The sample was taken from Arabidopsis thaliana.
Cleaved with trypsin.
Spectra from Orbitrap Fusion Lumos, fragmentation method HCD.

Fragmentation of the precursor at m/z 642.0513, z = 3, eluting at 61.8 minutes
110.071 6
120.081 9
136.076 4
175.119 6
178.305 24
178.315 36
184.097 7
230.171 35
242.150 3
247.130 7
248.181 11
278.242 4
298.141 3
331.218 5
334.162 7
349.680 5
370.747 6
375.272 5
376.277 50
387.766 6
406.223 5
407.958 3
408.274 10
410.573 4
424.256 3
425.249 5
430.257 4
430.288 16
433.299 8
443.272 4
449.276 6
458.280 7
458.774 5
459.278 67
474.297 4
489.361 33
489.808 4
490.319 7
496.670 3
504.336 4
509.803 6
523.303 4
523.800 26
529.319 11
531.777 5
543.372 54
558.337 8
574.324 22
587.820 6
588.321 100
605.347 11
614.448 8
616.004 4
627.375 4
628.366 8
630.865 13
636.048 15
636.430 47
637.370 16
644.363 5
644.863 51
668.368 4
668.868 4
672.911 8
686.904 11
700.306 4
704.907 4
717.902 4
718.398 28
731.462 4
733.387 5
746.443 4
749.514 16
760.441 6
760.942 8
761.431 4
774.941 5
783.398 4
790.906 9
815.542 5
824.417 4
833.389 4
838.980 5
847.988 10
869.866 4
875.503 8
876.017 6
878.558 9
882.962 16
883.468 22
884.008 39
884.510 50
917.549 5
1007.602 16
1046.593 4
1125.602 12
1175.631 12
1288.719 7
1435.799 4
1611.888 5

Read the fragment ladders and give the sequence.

Taking the precursor at m/z 642.0513 with its charge of 3+, we get a neutral mass of 1923.132 Da.

Series: y; read from: C-terminus; start: water plus a proton (19.018):
y1 376.277: +357.259 = K(+229.16)
y2 489.361: +113.084 = L/I
y3 636.430: +147.069 = F
y4 749.514: +113.084 = L/I
y5 878.558: +129.044 = E
y6 1007.602: +129.044 = E
From: last y ion; to: whole peptide (MH+); difference: 916.54 = residues left unassigned

Series: b; read from: N-terminus; start: a proton (1.007):
b ion 917.549: +916.542 = residues left unassigned
b ion 1046.593: +129.044 = E
b ion 1175.631: +129.038 = E
b ion 1288.719: +113.088 = L/I
b ion 1435.799: +147.080 = F
What is left from the last b ion to MH+ less water: 470.33 = tentatively K(+229.16) + L/I, order unknown

From these steps alone: {916.542}EELFLK[TMT6plex]. Leu and Ile weigh the same, so both are written L.

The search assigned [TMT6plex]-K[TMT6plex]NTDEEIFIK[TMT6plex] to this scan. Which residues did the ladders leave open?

The gap of 916.542 is [TMT6plex]-K[TMT6plex]NTD, calculated 916.538.
Peptide mass: 1923.129 Da (calculated).

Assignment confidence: 99%
Ion assignments:
376.277  y1
489.361  y2
636.430  y3
749.514  y4
878.558  y5
1007.602  y6
917.549  b4
459.278  b4++
1046.593  b5
523.800  b5++
1175.631  b6
588.321  b6++
1288.719  b7
644.863  b7++
1435.799  b8
718.398  b8++
774.941  b9++
636.048  parent-H2O+++
120.081  Imm-F
230.171  intact tag